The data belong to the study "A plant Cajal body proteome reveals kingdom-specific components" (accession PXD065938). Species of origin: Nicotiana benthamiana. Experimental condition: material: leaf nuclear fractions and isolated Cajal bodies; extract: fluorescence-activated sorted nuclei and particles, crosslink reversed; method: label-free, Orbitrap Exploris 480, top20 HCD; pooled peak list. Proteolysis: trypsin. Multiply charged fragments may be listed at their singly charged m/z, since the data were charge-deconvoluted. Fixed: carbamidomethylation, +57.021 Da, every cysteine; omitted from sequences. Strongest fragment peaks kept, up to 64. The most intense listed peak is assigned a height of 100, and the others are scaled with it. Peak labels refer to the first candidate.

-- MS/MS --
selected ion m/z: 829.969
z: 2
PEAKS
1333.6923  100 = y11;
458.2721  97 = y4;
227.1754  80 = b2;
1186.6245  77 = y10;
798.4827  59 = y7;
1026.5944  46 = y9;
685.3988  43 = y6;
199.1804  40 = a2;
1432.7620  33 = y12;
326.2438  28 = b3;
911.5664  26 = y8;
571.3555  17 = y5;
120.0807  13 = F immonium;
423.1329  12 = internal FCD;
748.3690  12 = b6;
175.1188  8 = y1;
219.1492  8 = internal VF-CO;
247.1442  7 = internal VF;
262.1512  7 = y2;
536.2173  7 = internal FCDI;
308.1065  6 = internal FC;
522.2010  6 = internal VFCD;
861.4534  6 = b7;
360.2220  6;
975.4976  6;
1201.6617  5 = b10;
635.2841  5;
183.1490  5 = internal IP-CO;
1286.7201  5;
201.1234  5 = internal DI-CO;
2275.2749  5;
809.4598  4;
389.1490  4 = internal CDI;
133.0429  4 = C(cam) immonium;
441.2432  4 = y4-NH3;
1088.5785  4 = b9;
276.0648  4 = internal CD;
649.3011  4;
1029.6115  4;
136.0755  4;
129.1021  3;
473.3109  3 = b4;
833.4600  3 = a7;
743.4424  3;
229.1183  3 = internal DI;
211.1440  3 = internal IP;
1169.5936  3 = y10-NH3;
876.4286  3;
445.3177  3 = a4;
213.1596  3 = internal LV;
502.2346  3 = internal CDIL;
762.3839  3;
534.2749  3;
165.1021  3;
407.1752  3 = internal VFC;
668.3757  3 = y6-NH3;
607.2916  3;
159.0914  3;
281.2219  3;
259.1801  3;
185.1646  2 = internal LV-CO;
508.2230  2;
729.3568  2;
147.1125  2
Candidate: LLVFCDILNIPVSR [0.99]
Elemental formula: C76H127N19O20S; Monoisotopic mass: 1657.9225 Da; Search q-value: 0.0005; Observed mass: 1657.923 Da